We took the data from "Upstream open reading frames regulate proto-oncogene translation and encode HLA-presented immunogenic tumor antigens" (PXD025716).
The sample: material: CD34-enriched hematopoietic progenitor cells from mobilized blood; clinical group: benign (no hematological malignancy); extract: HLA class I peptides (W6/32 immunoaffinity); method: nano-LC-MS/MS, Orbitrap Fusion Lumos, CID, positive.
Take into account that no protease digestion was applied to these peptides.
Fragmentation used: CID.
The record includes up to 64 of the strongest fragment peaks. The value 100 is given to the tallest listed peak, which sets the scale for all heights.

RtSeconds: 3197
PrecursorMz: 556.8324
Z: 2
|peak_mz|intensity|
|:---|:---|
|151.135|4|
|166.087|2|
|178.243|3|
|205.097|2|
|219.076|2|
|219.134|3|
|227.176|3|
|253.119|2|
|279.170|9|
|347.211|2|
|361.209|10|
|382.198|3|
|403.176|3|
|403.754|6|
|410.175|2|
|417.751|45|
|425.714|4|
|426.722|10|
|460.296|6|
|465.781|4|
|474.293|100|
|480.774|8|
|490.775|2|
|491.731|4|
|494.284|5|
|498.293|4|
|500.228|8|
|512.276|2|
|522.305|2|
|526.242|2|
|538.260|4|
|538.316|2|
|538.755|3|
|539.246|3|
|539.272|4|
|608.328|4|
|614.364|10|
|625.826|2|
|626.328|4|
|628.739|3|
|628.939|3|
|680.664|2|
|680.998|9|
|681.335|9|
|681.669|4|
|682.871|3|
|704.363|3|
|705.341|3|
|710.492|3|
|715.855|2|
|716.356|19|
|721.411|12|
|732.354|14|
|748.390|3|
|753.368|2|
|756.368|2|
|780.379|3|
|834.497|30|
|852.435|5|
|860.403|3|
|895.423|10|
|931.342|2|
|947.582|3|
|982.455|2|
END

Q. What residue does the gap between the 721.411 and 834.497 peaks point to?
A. They sit 113.086 apart, and that matches leucine or isoleucine (L/I) (residue mass 113.084).

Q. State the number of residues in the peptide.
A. It has 9 residues.

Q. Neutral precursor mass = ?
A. Taking the proton mass 1.00728 off the m/z and then multiplying by 2 gives 1111.650 Da.

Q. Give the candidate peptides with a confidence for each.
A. TRHVNILLF (0.99)

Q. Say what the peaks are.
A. y1 166.087; int(IL) 227.176; y2 279.170; b6^2+ 361.209; b7^2+ 417.751; b8-17^2+ 465.781; b8^2+ 474.293; b4 494.284; b5 608.328; b6 721.411; b7 834.497; b8 947.582

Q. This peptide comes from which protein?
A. Serine/threonine-protein kinase A-Raf (ARAF, P10398), residues 361 to 369 (shared; other genes: 2).

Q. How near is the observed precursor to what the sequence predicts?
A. Calculated m/z: 556.8324; error: 0.0 ppm.

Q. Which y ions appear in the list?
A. y1 and y2.

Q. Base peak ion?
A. m/z 474.293, ion b8^2+, the first 8 residues (TRHVNILL), charge 2+.